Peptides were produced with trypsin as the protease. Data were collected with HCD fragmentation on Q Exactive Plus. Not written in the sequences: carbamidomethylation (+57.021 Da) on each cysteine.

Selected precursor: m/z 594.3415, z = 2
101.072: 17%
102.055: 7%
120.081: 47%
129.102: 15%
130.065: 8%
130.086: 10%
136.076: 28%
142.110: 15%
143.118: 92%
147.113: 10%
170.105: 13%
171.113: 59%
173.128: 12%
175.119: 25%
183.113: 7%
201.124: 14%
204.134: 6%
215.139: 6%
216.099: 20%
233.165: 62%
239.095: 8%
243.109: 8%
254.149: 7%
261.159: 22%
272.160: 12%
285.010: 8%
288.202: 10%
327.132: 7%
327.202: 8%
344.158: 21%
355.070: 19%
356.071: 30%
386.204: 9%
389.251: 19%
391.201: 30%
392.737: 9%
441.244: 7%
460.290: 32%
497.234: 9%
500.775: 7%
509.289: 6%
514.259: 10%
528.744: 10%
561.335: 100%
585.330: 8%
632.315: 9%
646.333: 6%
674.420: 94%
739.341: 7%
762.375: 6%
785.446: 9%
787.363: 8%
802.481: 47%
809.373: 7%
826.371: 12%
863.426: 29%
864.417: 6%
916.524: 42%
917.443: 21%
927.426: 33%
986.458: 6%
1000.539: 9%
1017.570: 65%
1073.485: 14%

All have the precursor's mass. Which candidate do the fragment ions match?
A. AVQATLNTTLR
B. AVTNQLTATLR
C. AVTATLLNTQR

Answer: B

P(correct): 99%
Peak assignments:
y1 175.12
y2 288.20
y3 389.25
y4 460.29
y5 561.34
y6 674.42
y7 802.48
y8 916.52
y9 1017.57
y9²⁺ 509.29
b2 171.11
b3 272.16
b4 386.20
b5 514.26
y7-NH3 785.45
y7-H2O²⁺ 392.74
y9-NH3 1000.54
y9-NH3²⁺ 500.78
b3-H2O 254.15
b5-NH3 497.23
a2 143.12
precursor-H2O²⁺ 585.33
int(VT-CO) 173.13
int(VT-H2O) 183.11
int(VT) 201.12
int(LT) 215.14
int(TN) 216.10
int(NQ) 243.11
int(TNQ) 344.16
immonium Q 101.07